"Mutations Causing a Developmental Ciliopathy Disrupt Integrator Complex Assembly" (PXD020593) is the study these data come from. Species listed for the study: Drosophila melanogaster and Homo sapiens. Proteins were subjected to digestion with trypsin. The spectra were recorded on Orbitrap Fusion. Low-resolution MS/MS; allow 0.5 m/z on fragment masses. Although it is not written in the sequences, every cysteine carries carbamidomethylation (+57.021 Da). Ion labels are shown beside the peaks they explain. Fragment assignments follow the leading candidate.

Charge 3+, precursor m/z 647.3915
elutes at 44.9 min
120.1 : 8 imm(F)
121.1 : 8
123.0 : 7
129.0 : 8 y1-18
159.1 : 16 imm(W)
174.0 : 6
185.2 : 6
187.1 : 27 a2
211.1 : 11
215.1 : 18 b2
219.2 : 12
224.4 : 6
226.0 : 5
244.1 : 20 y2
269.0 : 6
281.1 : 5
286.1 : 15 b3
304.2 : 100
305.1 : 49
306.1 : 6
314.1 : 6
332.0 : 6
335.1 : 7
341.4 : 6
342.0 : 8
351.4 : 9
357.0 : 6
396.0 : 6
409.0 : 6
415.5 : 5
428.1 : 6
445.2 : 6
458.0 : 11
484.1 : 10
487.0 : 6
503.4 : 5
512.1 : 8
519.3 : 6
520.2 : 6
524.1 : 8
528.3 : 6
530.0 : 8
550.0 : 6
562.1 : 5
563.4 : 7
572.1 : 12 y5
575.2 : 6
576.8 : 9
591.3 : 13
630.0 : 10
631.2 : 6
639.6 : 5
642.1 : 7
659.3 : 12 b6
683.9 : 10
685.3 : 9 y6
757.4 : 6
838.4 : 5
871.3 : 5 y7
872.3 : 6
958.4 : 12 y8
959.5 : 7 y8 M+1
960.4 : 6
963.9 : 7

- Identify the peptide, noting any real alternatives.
  TLAFLIPLLSWIQSLPK 99%

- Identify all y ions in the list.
  y2, y5, y6, y7 and y8.